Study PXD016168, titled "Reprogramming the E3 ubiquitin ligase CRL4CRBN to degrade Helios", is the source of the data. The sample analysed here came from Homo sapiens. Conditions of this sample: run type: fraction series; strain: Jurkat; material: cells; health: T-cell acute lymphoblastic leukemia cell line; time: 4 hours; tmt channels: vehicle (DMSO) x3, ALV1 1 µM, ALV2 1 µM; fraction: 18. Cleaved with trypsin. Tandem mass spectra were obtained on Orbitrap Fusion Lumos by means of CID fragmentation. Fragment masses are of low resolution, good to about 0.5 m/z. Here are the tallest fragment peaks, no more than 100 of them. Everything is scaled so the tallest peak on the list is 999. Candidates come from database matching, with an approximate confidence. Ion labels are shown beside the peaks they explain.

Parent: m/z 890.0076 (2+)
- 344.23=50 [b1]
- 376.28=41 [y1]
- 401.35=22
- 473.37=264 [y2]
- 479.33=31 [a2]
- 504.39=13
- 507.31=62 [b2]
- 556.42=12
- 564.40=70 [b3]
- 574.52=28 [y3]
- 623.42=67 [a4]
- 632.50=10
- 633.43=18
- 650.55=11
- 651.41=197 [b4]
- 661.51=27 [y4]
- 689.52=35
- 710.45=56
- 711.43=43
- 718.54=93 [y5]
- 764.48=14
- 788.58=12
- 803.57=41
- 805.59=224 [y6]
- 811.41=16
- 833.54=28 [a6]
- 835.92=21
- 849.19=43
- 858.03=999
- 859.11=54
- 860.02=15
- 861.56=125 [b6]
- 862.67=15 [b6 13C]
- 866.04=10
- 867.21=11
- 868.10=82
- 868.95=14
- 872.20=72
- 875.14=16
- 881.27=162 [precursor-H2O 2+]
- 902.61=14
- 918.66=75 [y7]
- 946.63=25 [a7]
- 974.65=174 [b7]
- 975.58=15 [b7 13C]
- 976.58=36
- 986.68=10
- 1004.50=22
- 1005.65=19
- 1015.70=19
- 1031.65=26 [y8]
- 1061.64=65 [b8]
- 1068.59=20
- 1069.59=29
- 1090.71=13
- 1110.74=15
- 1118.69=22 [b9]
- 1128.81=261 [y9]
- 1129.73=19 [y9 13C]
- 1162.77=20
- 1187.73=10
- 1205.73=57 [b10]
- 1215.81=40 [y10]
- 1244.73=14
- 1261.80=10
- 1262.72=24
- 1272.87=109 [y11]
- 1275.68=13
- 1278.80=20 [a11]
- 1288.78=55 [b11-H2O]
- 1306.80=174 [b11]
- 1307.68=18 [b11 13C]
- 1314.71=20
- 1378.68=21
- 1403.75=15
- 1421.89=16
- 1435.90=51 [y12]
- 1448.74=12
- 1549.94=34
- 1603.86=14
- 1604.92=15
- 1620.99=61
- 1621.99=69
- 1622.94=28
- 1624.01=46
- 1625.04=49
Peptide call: (+229.16)-NYGSPLISGSTPK(+229.16) (99%)
Modifications: a TMT 6/10/11-plex tag on the N-terminus and a TMT 6/10/11-plex tag on K13
Formula: C74[13C]8H133N17[15N]2O24
Error: +1.5 ppm
Intensity explained: 54%
Protein: Mediator of RNA polymerase II transcription subunit 1 (MED1, Q15648)
Protein positions: 1430-1442
Protein's organism: Homo sapiens
Precursor neutral mass: 1778.001 Da
Order taken from the database: none